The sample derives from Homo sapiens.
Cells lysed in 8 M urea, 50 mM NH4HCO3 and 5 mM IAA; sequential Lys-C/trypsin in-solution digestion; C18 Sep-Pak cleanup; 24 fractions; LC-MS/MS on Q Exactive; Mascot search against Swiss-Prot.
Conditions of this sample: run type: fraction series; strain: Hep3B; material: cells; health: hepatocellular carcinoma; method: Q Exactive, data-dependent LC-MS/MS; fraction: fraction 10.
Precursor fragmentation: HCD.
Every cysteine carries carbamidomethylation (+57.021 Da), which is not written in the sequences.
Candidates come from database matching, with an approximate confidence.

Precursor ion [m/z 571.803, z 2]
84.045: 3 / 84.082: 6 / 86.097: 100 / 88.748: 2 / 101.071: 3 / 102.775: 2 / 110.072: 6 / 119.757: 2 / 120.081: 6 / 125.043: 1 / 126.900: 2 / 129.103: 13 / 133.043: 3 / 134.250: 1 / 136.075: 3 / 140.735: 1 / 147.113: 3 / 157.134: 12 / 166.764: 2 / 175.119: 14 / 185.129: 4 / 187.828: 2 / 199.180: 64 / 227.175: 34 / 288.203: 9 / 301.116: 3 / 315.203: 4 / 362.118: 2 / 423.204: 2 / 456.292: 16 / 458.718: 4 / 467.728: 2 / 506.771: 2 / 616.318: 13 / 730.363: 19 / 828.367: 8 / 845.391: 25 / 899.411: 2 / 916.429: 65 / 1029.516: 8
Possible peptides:
1) ILAN[+0.9840]NCPALR: secure
Mods: deamidation on N4
Chemical formula: C48H83N15O15S
Monoisotopic mass: 1141.5914 Da
Explained intensity: 86%
Cleavages seen: 8 of 9
Source protein: Large ribosomal subunit protein eL30 (RPL30, P62888)
Residues: 47-56
Identified fragments:
84.045: 3 ? / 84.082: 6 ? / 86.097: 100 imm L/I / 88.748: 2 ? / 101.071: 3 ? / 102.775: 2 ? / 110.072: 6 ? / 119.757: 2 ? / 120.081: 6 ? / 125.043: 1 ? / 126.900: 2 ? / 129.103: 13 ? / 133.043: 3 imm C(cam) / 134.250: 1 ? / 136.075: 3 ? / 140.735: 1 ? / 147.113: 3 ? / 157.134: 12 internal LA-CO / 166.764: 2 ? / 175.119: 14 y1 / 185.129: 4 internal LA / 187.828: 2 ? / 199.180: 64 a2 / 227.175: 34 b2 / 288.203: 9 y2 / 301.116: 3 internal AN[+0.9840]N / 315.203: 4 ? / 362.118: 2 ? / 423.204: 2 y7++ / 456.292: 16 y4 / 458.718: 4 y8++ / 467.728: 2 ? / 506.771: 2 ? / 616.318: 13 y5 / 730.363: 19 y6 / 828.367: 8 y7-NH3 / 845.391: 25 y7 / 899.411: 2 y8-NH3 / 916.429: 65 y8 / 1029.516: 8 y9